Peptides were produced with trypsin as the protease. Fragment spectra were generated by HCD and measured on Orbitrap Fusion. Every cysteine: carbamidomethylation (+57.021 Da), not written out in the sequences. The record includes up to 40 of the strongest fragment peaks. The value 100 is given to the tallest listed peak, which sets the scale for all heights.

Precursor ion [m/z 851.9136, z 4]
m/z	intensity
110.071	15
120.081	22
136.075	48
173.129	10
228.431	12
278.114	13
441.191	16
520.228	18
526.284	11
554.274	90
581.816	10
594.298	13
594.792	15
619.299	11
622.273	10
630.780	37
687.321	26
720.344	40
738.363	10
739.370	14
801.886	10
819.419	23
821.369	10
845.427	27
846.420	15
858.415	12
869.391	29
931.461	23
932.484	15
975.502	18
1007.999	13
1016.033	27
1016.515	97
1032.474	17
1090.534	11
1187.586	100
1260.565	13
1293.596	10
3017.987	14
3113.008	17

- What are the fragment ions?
  520.228 y4, 619.299 y5, 720.344 y6, 819.419 y7, 975.502 y9, 1090.534 y10, 1187.586 y11, 594.298 y11(2+), 931.461 y16(2+), 1016.515 y18(2+), 441.191 b4, 554.274 b5, 738.363 b7, 869.391 b8, 1032.474 b9, 1260.565 b11, 630.780 b11(2+), 687.321 b12(2+), 1293.596 b23(2+), 1007.999 y18-17(2+), 622.273 b11-17(2+), 526.284 a5, 278.114 int YN, 110.071 Imm-H, 120.081 Imm-F, 136.075 Imm-Y

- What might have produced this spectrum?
  HGM[Oxidation]VIPSMYNNLGLFINHYPN[Deamidated]GVVTVNCAR, probable, 95%